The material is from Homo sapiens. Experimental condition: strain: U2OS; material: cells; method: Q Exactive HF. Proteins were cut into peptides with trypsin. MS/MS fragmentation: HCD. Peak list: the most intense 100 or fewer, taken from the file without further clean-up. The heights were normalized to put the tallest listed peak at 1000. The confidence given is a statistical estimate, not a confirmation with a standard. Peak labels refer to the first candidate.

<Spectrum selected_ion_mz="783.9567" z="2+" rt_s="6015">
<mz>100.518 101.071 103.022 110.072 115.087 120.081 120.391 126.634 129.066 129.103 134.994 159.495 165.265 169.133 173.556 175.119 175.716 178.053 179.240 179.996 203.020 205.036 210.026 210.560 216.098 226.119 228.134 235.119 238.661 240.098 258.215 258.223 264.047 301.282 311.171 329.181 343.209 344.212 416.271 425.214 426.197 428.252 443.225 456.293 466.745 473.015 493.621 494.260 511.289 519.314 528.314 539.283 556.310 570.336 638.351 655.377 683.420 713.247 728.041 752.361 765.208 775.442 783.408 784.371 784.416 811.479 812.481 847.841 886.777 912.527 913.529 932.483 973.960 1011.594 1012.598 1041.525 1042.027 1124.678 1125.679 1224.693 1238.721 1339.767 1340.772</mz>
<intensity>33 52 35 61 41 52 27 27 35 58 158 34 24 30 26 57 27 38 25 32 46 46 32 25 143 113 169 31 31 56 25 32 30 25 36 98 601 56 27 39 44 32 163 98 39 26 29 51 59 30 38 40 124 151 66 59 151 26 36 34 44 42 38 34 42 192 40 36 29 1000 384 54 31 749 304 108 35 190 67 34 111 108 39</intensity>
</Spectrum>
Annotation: 175.119 = y1 +R, 343.209 = y3 +PA, 456.293 = y4 +I, 570.336 = y5 +N, 683.420 = y6 +L, 811.479 = y7 +Q, 912.527 = y8 +T, 1011.594 = y9 +V, 1124.678 = y10 +L, 1238.721 = y11 +N, 1339.767 = y12 +T, 228.134 = b2 +LN, 329.181 = b3 +T, 443.225 = b4 +N, 556.310 = b5 +L, 655.377 = b6 +V, 1224.693 = b11, 311.171 = b3-H2O, 425.214 = b4-H2O, 426.197 = b4-NH3, 539.283 = b5-NH3, 638.351 = b6-NH3, 528.314 = a5, 775.442 = parent-NH3 2+, 216.098 = int(NT), 428.252 = int(TNLV), 101.071 = imm(Q), 344.212 = y3 iso1, 812.481 = y7 iso1, 913.529 = y8 iso1, 1012.598 = y9 iso1, 1125.679 = y10 iso1, 1340.772 = y12 iso1
Best match: LNTNLVTQLNIPAR, probability 0.99
Theoretical neutral mass: 1565.8889 Da
Mass error: +6.3 ppm
Intensity explained: 73%
From protein: Zinc finger protein 90 homolog (ZFP90, Q8TF47)
Position in protein: 166-179
Taxon: Homo sapiens
Observed mass: 1565.899 Da